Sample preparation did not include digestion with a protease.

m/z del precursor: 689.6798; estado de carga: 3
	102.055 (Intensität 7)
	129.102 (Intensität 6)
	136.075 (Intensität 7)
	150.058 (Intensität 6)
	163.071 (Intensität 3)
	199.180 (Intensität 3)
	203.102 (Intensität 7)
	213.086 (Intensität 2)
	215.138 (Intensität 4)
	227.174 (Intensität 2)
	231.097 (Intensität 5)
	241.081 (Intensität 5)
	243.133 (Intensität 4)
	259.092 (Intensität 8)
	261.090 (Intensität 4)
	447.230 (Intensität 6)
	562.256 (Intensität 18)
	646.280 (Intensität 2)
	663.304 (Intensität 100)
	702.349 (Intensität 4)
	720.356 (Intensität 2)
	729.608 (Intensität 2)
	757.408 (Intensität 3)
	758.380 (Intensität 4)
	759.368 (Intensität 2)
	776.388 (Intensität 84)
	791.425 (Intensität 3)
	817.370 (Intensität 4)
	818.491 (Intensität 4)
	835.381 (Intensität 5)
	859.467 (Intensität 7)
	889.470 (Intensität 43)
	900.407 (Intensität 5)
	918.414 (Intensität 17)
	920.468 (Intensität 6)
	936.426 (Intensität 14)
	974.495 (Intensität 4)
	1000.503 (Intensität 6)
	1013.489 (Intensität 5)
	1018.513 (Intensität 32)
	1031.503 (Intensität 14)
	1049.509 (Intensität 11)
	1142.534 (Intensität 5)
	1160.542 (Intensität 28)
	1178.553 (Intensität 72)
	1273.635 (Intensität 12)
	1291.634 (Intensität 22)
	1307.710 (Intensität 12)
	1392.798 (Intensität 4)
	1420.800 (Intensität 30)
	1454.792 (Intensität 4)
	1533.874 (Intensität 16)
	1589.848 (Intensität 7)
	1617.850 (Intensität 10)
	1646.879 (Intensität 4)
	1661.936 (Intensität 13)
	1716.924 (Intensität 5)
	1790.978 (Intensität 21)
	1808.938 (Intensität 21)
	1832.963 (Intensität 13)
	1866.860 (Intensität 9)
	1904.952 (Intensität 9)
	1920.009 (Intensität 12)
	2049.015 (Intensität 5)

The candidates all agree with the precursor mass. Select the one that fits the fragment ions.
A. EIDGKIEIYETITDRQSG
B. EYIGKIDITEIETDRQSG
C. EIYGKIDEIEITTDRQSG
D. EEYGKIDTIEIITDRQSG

D fits best.

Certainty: high
Ion assignments: a1 (102.055); Imm-Y (136.075); y2 (163.071); II-CO internal (199.180); TI internal (215.138); II internal (227.174); a2 (231.097); b2-H2O (241.081); IE internal (243.133); b2 (259.092); y4 (447.230); y5 (562.256); y6-NH3 (646.280); y6 (663.304); b6-H2O (702.349); b6 (720.356); y7-H2O (758.380); y7-NH3 (759.368); y7 (776.388); b7-H2O (817.370); b7 (835.381); y8 (889.470); b8-H2O (918.414); b8 (936.426); y9-H2O (1000.503); y9 (1018.513); b9-H2O (1031.503); b9 (1049.509); b10-H2O (1160.542); b10 (1178.553); b11-H2O (1273.635); b11 (1291.634); y16 (1808.938); b16 (1904.952)